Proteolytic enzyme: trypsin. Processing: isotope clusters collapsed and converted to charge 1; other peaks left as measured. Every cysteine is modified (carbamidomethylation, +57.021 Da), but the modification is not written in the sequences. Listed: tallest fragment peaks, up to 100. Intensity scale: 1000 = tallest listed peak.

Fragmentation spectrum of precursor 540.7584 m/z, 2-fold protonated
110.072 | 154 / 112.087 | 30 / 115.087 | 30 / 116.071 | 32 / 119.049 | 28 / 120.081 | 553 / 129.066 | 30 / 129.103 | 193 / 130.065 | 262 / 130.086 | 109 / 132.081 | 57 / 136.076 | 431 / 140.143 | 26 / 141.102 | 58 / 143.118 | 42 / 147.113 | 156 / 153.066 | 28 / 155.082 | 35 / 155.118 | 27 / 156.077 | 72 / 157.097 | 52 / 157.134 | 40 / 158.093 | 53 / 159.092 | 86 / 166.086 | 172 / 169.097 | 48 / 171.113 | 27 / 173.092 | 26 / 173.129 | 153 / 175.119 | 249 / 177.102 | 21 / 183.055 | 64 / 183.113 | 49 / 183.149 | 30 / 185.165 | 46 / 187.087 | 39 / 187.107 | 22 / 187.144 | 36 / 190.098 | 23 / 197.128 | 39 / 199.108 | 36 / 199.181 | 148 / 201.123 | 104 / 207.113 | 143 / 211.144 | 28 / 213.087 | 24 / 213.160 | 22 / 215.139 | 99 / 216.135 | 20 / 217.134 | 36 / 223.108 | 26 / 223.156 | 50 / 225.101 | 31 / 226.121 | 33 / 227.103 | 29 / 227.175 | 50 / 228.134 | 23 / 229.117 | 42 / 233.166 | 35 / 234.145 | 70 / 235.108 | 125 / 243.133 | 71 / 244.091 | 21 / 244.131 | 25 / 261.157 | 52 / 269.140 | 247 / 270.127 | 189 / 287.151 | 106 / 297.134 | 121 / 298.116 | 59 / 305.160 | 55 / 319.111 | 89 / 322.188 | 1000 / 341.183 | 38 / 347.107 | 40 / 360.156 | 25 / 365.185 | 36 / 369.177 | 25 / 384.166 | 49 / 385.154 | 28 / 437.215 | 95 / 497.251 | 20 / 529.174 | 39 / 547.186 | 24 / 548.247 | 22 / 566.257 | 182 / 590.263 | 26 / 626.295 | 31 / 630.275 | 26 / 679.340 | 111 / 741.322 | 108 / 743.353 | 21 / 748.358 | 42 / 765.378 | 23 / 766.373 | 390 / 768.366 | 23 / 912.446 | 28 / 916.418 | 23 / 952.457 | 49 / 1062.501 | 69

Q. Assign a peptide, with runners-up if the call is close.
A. QWSLEDFR
Certainty: high

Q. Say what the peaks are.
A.
* 175.119 = y1
* 322.188 = y2
* 437.215 = y3
* 566.257 = y4
* 679.340 = y5
* 766.373 = y6
* 952.457 = y7
* 158.093 = y1-NH3
* 305.160 = y2-NH3
* 548.247 = y4-H2O
* 748.358 = y6-H2O
* 297.134 = b2-H2O
* 298.116 = b2-NH3
* 384.166 = b3-H2O
* 385.154 = b3-NH3
* 497.251 = b4-H2O
* 626.295 = b5-H2O
* 741.322 = b6-H2O
* 287.151 = a2
* 173.129 = int SL-CO
* 183.113 = int SL-H2O
* 201.123 = int SL
* 215.139 = int LE-CO
* 243.133 = int LE
* 112.087 = immonium R-NH3
* 120.081 = immonium F
* 159.092 = immonium W